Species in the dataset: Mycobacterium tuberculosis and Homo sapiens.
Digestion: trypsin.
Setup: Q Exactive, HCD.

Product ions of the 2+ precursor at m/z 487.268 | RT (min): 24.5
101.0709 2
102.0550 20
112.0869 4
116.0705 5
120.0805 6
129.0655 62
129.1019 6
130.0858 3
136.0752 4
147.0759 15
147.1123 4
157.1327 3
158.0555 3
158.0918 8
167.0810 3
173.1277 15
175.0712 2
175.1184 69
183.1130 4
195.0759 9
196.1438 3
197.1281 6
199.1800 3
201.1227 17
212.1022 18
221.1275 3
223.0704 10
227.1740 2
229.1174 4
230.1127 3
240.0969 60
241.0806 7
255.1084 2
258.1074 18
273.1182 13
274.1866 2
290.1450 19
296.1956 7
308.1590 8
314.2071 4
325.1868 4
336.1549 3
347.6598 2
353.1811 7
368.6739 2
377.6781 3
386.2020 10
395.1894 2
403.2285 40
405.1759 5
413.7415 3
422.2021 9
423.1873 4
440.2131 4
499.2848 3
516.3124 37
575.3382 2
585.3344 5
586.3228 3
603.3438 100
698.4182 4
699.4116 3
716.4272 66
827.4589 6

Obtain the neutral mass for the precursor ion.
972.521 Da, from (m/z − 1.00728) × 2.

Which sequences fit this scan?
EQLSLLDR
Estimated confidence: high
Close rivals: nothing close

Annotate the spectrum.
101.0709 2 immonium Q
102.0550 20 a1
112.0869 4 immonium R-17
116.0705 5 ?
120.0805 6 ?
129.0655 62 ?
129.1019 6 ?
130.0858 3 ?
136.0752 4 ?
147.0759 15 ?
147.1123 4 ?
157.1327 3 ?
158.0555 3 ?
158.0918 8 y1-17
167.0810 3 ?
173.1277 15 internal LS-28
175.0712 2 ?
175.1184 69 y1
183.1130 4 internal LS-18
195.0759 9 ?
196.1438 3 ?
197.1281 6 ?
199.1800 3 internal LL-28
201.1227 17 internal LS
212.1022 18 ?
221.1275 3 ?
223.0704 10 ?
227.1740 2 internal LL
229.1174 4 internal LD
230.1127 3 a2
240.0969 60 b2-18
241.0806 7 b2-17
255.1084 2 ?
258.1074 18 b2
273.1182 13 y2-17
274.1866 2 ?
290.1450 19 y2
296.1956 7 internal LSL-18
308.1590 8 ?
314.2071 4 internal LSL
325.1868 4 ?
336.1549 3 ?
347.6598 2 ?
353.1811 7 b3-18
368.6739 2 ?
377.6781 3 ?
386.2020 10 y3-17
395.1894 2 ?
403.2285 40 y3
405.1759 5 ?
413.7415 3 y7-18(2+)
422.2021 9 ?
423.1873 4 ?
440.2131 4 b4-18
499.2848 3 y4-17
516.3124 37 y4
575.3382 2 ?
585.3344 5 y5-18
586.3228 3 y5-17
603.3438 100 y5
698.4182 4 y6-18
699.4116 3 ?
716.4272 66 y6
827.4589 6 y7-17

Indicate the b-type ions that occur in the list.
b2.